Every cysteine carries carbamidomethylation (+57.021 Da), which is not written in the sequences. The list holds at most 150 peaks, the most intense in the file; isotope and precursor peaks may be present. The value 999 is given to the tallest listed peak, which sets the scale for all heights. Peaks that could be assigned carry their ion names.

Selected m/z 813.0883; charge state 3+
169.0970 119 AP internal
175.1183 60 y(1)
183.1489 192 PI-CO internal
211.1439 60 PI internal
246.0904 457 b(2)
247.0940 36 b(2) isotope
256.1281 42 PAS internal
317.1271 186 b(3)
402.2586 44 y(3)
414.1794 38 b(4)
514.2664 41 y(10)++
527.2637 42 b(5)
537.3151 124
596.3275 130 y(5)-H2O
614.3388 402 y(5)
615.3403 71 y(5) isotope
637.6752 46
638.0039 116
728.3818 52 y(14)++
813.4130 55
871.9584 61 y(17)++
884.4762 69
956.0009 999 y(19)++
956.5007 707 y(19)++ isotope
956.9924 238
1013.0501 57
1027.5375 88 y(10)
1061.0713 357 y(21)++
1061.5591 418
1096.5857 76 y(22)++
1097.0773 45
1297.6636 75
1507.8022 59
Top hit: MNAPIPASSLSILDAAGVDPDRAR (prob. 0.90)
Mass error: -0.0 ppm
Explained intensity: 77%
Taxon: Caulobacter vibrioides
Measured neutral mass: 2436.243 Da
Residues whose order the peaks leave open: M1-N2, P6-A7, S8-L10, S11-D14, A15-D19, P20-D21, R22-A23

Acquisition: The sample was sourced from Caulobacter vibrioides. Recorded for this sample: strain: NA1000 derivative; material: cells; extract: anti-FLAG co-immunoprecipitation after formaldehyde crosslinking. The proteins underwent trypsin digestion. Mass spectrometer Q Exactive Plus, fragmentation HCD.